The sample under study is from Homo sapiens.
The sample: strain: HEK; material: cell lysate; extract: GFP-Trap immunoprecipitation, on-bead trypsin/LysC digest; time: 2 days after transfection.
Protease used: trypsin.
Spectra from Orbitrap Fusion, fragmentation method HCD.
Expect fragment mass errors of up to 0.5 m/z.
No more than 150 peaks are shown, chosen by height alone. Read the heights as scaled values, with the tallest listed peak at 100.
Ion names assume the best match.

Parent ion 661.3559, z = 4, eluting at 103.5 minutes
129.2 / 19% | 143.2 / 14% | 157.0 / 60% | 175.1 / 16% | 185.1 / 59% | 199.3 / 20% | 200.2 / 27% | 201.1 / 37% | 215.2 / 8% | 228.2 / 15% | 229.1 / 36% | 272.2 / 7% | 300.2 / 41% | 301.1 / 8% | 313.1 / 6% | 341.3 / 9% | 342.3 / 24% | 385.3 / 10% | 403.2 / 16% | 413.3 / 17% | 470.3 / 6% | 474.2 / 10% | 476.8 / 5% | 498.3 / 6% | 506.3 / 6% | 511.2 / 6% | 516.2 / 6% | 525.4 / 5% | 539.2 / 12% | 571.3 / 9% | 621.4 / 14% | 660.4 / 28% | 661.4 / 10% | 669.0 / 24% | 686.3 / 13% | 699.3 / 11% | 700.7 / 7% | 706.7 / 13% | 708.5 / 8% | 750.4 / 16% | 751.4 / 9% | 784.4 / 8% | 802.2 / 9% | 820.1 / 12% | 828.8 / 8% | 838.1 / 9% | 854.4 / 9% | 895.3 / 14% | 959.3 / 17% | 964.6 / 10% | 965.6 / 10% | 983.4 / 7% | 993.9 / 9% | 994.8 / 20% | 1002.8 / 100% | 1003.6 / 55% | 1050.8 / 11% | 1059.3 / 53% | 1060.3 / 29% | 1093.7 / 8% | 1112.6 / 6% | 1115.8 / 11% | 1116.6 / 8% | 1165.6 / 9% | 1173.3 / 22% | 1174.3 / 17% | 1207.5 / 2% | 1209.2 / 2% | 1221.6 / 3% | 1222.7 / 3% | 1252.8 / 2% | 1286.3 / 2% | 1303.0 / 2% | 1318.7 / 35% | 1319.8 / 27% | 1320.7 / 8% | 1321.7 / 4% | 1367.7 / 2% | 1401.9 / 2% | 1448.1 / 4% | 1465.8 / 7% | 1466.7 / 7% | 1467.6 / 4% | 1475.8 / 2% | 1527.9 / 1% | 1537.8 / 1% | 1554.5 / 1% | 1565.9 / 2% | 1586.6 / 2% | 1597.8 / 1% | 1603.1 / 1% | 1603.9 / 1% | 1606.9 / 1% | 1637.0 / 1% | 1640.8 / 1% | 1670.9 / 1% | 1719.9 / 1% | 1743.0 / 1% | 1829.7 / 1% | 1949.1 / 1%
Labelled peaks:
175.1  y1 +R
474.2  y3 +WL
750.4  y5 +EF
964.6  y7 +TL
1093.7  y8 +E
1221.6  y9 +K
1318.7  y10 +P
1465.8  y11 +F
802.2  y12++ +H
959.3  y15++ +EAN
1002.8  y16++ +S
1059.3  y17++ +I
706.7  y17+++
1115.8  y18++ +L
1173.3  y19++ +D
820.1  y20+++ +L
185.1  b2 +IA
413.3  b4 +LD
708.5  b7-H2O
385.3  a4
498.3  a5
157.0  y1-H2O or a2
621.4  y4 or b6-H2O
669.0  y16+++ or b18-H2O+++
751.4  y5 isotope
1319.8  y10 isotope
1466.7  y11 isotope
First choice: IALDLISEANHFPKETLEFWLR
Reliability: 99%
PTMs: none | Molecular formula: C124H188N30O34 | Calculated monoisotopic mass: 2641.3904 Da | Matched intensity: 46% | Backbone bonds with an ion: 15 of 21 | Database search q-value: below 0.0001 | Protein's organism: Homo sapiens